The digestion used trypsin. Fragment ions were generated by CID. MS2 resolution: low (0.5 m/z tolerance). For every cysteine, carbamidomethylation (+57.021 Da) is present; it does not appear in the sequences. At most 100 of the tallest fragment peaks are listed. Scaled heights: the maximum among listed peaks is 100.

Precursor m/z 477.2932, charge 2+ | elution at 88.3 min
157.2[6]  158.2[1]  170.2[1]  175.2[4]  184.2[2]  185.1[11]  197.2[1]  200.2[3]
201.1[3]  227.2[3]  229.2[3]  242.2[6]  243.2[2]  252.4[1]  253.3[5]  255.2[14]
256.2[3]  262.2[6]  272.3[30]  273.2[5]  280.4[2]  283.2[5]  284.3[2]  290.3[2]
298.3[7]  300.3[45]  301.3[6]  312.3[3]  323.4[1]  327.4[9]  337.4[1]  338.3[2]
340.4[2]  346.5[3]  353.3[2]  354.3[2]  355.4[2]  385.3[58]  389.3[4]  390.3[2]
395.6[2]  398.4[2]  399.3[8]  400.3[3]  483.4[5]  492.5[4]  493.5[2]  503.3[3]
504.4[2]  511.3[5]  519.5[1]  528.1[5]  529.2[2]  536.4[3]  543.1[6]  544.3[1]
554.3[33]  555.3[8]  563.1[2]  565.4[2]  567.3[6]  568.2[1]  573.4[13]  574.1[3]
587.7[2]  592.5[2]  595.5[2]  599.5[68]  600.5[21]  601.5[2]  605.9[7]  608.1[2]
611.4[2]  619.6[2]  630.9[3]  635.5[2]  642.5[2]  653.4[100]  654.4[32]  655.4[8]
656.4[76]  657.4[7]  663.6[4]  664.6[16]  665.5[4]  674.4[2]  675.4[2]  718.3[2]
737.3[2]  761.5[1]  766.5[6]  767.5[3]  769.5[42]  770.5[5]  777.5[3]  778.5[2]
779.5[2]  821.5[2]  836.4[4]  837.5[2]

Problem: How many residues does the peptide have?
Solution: Number of residues: 9.

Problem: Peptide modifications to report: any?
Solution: None.

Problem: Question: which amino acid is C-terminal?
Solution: R (arginine).

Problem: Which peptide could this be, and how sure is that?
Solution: ALIGPIVDR 95%

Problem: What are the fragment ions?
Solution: y1 at 175.2 | y3 at 389.3 | y5 at 599.5 | y5(2+) at 300.3 | y6 at 656.4 | y7 at 769.5 | y7(2+) at 385.3 | b2 at 185.1 | b3 at 298.3 | b4 at 355.4 | b6 at 565.4 | b7 at 664.6 | a4 at 327.4 | y5+i at 600.5 | y6+i at 657.4 | b7+i at 665.5 | y7+i at 770.5

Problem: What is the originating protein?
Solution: Dihydroorotate dehydrogenase (quinone) (B9G79_14875, A0A1Z3NBB1, Bdellovibrio bacteriovorus), residues 184 to 192.

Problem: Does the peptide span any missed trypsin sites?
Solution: Zero missed sites.

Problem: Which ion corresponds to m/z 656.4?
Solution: m/z 656.4 is due to y6, that is, the last 6 residues (GPIVDR), charge 1+.

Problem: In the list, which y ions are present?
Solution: y1, y3, y5, y6 and y7.